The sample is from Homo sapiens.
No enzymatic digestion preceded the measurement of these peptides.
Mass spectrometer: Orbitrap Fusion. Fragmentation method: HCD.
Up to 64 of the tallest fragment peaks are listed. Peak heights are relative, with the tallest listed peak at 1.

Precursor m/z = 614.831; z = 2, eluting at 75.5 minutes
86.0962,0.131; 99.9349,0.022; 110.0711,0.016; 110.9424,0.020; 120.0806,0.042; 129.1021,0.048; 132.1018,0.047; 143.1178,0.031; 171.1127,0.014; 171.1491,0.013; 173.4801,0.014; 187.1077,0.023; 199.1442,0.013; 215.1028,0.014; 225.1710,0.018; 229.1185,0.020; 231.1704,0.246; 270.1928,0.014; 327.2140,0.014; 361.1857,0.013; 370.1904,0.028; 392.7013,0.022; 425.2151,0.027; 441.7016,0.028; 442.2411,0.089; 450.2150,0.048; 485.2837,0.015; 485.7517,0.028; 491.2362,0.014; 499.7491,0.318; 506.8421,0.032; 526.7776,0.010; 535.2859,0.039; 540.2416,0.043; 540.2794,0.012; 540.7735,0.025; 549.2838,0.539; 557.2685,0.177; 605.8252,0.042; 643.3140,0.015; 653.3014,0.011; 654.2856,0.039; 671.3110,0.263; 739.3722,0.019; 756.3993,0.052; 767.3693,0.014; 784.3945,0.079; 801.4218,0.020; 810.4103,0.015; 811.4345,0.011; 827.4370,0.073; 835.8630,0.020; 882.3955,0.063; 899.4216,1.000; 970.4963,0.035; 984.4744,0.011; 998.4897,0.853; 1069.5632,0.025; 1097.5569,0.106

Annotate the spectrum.
y1 = 132.1018, y2 = 231.1704, b2 = 270.1928, b3 = 327.2140, b4 = 442.2411, b5 = 557.2685, b6 = 671.3110, b7 = 784.3945, b7++ = 392.7013, b8 = 899.4216, b8++ = 450.2150, b9 = 998.4897, b9++ = 499.7491, b10 = 1097.5569, b10++ = 549.2838, b4-NH3 = 425.2151, b5-NH3 = 540.2416, b6-H2O = 653.3014, b6-NH3 = 654.2856, b7-NH3 = 767.3693, b8-NH3 = 882.3955, b8-NH3++ = 441.7016, b9-NH3++ = 491.2362, b10-H2O++ = 540.2794, b10-NH3++ = 540.7735, a6 = 643.3140, a7 = 756.3993, a9 = 970.4963, a10 = 1069.5632, p-H2O++ = 605.8252, int LG-CO = 143.1178, int LG = 171.1127, int VV-CO = 171.1491, int DV-CO = 187.1077, int VV = 199.1442, int DV = 215.1028, int ID = 229.1185, imm. L/I = 86.0962

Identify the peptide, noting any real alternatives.
RLGDDNIDVVL (prob. 0.99)

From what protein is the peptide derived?
HEAT repeat-containing protein 1 (HEATR1, Q9H583), residues 525 to 535.

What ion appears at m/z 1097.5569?
The ion b10 accounts for m/z 1097.5569: the first 10 residues (RLGDDNIDVV), charge 1+.

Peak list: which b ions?
b2, b3, b4, b5, b6, b7, b8, b9 and b10.

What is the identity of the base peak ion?
The m/z 899.4216 peak is b8, meaning the first 8 residues (RLGDDNID), charge 1+.